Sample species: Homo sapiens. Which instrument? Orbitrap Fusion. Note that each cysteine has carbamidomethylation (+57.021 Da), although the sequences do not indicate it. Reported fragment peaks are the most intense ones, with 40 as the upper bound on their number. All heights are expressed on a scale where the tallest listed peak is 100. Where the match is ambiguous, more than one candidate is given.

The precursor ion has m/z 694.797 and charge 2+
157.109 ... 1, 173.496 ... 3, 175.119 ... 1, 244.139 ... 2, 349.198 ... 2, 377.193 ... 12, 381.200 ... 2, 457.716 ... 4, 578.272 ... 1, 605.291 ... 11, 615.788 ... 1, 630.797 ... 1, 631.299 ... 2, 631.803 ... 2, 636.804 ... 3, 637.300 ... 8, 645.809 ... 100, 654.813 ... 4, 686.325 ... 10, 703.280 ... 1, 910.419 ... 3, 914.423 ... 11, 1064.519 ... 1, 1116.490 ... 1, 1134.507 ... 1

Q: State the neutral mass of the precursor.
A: From (m/z − 1.00728) × 2 we get 1387.579 Da.

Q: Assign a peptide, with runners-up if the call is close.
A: YGRPPDSHHS(+79.97)R 99%

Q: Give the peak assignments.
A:
y1: 175.119
b3: 377.193
b6: 686.325
b8: 910.419
y1-H2O: 157.109
y2-H3PO4: 244.139
y3-H3PO4: 381.200
y5-H3PO4: 605.291
y8-H3PO4: 914.423
y8-H3PO4++: 457.716
b10-H3PO4: 1116.490
a3: 349.198
p-H3PO4++: 645.809

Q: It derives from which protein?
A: Serine/arginine-rich splicing factor 2 (SRSF2, Q01130), residues 92 to 102.

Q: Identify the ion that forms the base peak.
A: m/z 645.809 = p-H3PO4++; the whole peptide after loss of phosphoric acid.

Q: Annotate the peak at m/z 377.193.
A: The peak at m/z 377.193 is the ion b3, which here means the first 3 residues (YGR), charge 1+.

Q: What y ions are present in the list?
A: y1.